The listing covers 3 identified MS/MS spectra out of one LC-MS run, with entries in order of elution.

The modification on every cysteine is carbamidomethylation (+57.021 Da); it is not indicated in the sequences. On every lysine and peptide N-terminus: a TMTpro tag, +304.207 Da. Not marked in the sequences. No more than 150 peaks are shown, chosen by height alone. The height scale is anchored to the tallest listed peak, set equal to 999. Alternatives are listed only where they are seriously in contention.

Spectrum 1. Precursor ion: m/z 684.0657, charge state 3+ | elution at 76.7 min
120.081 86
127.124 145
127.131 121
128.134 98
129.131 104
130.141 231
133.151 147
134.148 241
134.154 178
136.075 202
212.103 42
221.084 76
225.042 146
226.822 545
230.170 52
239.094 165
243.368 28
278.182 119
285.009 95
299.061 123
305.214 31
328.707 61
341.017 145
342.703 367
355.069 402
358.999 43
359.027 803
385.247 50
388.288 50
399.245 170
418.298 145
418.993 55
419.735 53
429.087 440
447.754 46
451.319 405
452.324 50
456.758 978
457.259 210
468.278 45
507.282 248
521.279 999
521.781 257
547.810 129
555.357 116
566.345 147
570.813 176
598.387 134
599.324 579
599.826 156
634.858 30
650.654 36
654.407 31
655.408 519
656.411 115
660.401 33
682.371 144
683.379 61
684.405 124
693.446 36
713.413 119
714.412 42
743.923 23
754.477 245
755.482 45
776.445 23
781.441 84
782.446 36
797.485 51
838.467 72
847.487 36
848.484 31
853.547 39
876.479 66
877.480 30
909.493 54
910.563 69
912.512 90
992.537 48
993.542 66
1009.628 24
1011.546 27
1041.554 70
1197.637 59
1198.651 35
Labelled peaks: 120.08 imm(F), 127.12 reporter ion, 127.13 reporter ion, 128.13 reporter ion, 129.13 reporter ion, 130.14 reporter ion, 133.15 reporter ion, 134.15 reporter ion, 134.15 reporter ion, 278.18 b2 2+, 305.21 cleaved tag, 342.70 b3 2+, 399.25 b4 2+, 418.30 b1, 447.75 b5-H2O 2+, 451.32 y1, 452.32 y1 isotope, 456.76 b5 2+, 457.26 b5 2+ isotope, 521.28 b6 2+, 521.78 b6 2+ isotope, 555.36 b2, 570.81 b7 2+, 598.39 y2, 599.32 b8 2+, 599.83 b8 2+ isotope, 655.41 y3, 656.41 y3 isotope, 754.48 y4, 755.48 y4 isotope, 797.49 b4, 853.55 y5, 910.56 y6, 912.51 b5, 1009.63 y7, 1041.55 b6, 1197.64 b8, 1198.65 b8 isotope
Call: LHELDEVGVVGFK (99%)
Intensity explained: 59%
Backbone bonds with an ion: 12 of 12
Neutral mass: 2049.175 Da
Residues the ladder does not order: none

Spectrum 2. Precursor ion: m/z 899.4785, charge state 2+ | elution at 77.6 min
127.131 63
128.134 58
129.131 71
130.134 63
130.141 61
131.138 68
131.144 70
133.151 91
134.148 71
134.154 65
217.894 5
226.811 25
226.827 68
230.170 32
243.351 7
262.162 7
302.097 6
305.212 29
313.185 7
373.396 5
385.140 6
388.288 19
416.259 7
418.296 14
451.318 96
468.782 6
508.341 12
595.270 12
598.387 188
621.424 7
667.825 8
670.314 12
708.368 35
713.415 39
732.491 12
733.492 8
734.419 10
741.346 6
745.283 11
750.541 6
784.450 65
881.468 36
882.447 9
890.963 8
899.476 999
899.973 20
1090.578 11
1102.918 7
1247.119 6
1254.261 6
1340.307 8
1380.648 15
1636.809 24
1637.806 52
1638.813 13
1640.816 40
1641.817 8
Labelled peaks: 127.13 reporter ion, 128.13 reporter ion, 129.13 reporter ion, 130.13 reporter ion, 130.14 reporter ion, 131.14 reporter ion, 131.14 reporter ion, 133.15 reporter ion, 134.15 reporter ion, 134.15 reporter ion, 305.21 cleaved tag, 416.26 y3, 418.30 b1, 708.37 y5, 734.42 b4, 890.96 parent-NH3 2+, 899.48 parent 2+, 899.97 parent 2+ isotope, 1090.58 b7, 1380.65 y11
Call: INAMLQDYELQR (90%)
Intensity explained: 67%
Backbone bonds with an ion: 4 of 11
Neutral mass: 1796.942 Da
Residues the ladder does not order: N2-M4, L5-D7, Y8-E9, L10-R12

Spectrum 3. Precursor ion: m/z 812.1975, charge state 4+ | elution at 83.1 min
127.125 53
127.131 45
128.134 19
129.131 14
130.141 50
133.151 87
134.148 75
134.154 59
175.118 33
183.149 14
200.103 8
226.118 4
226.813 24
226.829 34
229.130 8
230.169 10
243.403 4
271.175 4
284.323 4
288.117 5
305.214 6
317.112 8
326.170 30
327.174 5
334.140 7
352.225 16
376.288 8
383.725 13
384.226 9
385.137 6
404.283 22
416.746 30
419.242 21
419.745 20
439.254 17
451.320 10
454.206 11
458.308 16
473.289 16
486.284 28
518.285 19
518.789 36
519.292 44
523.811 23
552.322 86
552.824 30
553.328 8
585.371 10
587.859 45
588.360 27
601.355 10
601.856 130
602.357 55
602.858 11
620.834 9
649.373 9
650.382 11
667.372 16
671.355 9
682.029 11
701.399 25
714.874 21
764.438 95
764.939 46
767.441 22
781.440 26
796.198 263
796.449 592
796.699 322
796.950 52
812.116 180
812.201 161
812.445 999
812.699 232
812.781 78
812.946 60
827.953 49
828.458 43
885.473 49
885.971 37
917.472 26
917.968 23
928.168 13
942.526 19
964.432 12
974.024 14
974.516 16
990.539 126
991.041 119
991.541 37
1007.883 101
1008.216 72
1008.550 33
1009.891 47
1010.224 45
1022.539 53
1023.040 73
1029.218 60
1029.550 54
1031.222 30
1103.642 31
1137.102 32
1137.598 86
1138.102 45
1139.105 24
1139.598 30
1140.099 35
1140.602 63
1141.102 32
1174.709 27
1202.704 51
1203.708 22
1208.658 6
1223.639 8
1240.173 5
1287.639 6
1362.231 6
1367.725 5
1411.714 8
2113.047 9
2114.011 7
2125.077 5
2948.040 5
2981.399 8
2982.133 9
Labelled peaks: 127.13 reporter ion, 127.13 reporter ion, 128.13 reporter ion, 129.13 reporter ion, 130.14 reporter ion, 133.15 reporter ion, 134.15 reporter ion, 134.15 reporter ion, 175.12 y1, 271.18 y2-NH3, 305.21 cleaved tag, 326.17 internal-PID, 327.17 internal-PID isotope, 352.23 b3 2+, 416.75 b4 2+, 439.25 internal-PIDI, 473.29 b5 2+, 486.28 y8-CH4SO 2+, 518.29 y8 2+, 523.81 b6 2+, 552.32 b7 2+, 552.82 b7 2+ isotope, 553.33 b7 2+ 2nd isotope, 585.37 y5-CH4SO, 601.86 b8 2+, 602.36 b8 2+ isotope, 602.86 b8 2+ 2nd isotope, 649.37 y5, 650.38 b9 2+, 682.03 y18 3+, 764.44 b11 2+, 764.94 b11 2+ isotope, 796.20 parent-CH4SO 4+, 796.45 parent-CH4SO 4+ isotope, 796.70 parent-CH4SO 4+ 2nd isotope, 796.95 parent-CH4SO 4+ 3rd isotope, 812.20 parent 4+, 885.47 y16-CH4SO 2+, 885.97 y16-CH4SO 2+ isotope, 917.47 y16 2+, 917.97 y16 2+ isotope, 990.54 y18-CH4SO 2+, 991.04 y18-CH4SO 2+ isotope, 991.54 y18-CH4SO 2+ 2nd isotope, 1022.54 y18 2+, 1023.04 y18 2+ isotope, 1103.64 b7, 1174.71 a8, 1202.70 b8, 1203.71 b8 isotope, 1287.64 y11-NH3
Call: RIEELTGVPIDIISTGPDRTETM[+15.9949]ILR (90%)
Intensity explained: 50%
Backbone bonds with an ion: 12 of 25
Neutral mass: 3244.761 Da
Residues the ladder does not order: R1-E3, I12-D18, R19-E21, T22-L25

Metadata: The digestion used trypsin. The spectra were recorded on Orbitrap Fusion Lumos.